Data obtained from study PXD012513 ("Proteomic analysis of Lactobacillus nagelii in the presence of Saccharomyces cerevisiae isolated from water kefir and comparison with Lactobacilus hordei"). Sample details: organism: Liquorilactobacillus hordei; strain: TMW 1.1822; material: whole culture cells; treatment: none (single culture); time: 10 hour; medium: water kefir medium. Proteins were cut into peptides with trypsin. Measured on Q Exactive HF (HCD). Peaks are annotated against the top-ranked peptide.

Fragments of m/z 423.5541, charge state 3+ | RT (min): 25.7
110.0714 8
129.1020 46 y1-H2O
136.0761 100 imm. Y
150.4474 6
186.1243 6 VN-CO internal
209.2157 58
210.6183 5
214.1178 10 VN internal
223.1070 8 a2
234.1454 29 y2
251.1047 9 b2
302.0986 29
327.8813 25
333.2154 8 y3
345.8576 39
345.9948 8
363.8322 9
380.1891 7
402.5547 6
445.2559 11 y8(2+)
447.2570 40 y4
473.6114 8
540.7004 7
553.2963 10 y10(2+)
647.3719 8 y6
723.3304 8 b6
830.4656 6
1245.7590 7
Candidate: YSEKNTVNVSK
Conf.: 0.99
Next best: none
Intensity explained: 56%
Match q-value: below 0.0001
From protein: Threonine--tRNA ligase (thrS, A0A3Q8C9X4)
Location: 617-627
Species: Liquorilactobacillus hordei
Measured neutral mass: 1267.640 Da